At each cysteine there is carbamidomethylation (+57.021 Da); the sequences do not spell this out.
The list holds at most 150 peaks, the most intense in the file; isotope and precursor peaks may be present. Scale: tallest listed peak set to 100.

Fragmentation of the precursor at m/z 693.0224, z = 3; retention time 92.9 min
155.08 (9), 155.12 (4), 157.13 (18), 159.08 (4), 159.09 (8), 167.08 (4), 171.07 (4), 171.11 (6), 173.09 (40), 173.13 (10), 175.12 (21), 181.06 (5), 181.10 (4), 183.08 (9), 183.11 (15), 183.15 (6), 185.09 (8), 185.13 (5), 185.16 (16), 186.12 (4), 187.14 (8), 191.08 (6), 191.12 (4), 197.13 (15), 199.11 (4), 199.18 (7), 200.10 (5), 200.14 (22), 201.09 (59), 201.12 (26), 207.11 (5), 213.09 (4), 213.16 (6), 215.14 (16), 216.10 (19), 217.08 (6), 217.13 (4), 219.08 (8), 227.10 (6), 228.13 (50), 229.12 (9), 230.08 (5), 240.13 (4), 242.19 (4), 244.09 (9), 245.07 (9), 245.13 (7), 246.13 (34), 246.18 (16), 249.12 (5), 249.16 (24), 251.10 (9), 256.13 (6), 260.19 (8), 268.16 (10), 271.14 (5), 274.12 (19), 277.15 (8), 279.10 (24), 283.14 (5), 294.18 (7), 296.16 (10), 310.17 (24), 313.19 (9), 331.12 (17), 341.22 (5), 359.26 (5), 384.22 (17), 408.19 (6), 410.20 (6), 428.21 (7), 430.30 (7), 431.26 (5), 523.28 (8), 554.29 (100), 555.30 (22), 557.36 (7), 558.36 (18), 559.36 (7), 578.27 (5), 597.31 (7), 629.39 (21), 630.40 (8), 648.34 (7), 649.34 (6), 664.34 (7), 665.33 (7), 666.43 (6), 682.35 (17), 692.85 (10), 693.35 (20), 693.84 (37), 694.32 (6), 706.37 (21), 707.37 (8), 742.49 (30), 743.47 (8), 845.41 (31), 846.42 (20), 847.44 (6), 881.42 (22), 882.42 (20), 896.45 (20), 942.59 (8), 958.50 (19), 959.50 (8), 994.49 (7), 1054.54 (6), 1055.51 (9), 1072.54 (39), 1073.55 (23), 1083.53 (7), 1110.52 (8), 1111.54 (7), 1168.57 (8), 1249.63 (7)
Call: TNDEAGDGTTTATVLAQAIVK with an M+1 precursor (prob. 90%)
Modified residues: none | Matched intensity: 10% | Bond coverage: 9 of 20 | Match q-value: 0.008 | Neutral mass: 2076.045 Da (M+1 peak)
Peaks accounted for: 246.18 is y_2 | 359.26 is y_3 | 430.30 is y_4 | 558.36 is y_5 | 629.39 is y_6 | 742.49 is y_7 | 942.59 is y_9 | 216.10 is b_2 | 331.12 is b_3 | 559.36 is y_5 isotope | 630.40 is y_6 isotope

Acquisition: The proteins were cleaved with trypsin. The mass spectrometer used for acquisition was Q Exactive.